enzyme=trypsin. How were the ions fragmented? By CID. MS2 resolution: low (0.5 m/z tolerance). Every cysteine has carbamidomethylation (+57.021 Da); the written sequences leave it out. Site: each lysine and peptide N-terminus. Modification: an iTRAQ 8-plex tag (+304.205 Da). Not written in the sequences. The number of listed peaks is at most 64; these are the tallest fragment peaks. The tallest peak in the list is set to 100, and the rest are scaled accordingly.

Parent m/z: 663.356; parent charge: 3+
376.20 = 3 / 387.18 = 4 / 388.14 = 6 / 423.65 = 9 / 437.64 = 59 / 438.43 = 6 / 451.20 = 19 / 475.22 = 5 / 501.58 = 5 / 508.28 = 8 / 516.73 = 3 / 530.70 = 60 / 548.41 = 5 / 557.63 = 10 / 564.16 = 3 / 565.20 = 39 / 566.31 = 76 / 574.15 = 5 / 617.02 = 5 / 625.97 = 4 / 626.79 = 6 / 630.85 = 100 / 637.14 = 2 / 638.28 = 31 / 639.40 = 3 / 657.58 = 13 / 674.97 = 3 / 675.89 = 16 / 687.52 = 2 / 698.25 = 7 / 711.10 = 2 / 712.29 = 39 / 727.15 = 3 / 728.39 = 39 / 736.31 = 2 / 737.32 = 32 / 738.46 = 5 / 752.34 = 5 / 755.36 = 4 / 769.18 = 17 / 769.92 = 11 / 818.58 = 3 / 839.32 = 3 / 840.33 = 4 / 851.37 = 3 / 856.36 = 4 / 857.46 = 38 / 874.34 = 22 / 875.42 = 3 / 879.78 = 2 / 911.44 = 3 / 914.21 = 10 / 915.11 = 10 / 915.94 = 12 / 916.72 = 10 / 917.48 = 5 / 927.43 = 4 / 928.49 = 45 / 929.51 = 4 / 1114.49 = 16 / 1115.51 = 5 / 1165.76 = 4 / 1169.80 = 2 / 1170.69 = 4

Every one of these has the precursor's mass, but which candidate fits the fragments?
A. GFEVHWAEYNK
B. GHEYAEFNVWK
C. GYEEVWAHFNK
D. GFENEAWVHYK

Choose A, GFEVHWAEYNK.

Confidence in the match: secure, 99%
Marked peaks: 437.64 = b5++, 451.20 = y1+, 530.70 = b6++, 565.20 = y2+, 566.31 = b7++, 630.85 = b8++, 638.28 = b3+, 639.40 = b3+ iso1, 657.58 = prec-H2O+++, 675.89 = y8++, 712.29 = b9++, 728.39 = y3+, 737.32 = b4+, 738.46 = b4+ iso1, 769.18 = b10++, 840.33 = y4-NH3+, 856.36 = b5-H2O+, 857.46 = y4+, 874.34 = b5+, 875.42 = b5+ iso1, 911.44 = y5-NH3+, 928.49 = y5+, 929.51 = y5+ iso1, 1114.49 = y6+, 1115.51 = y6+ iso1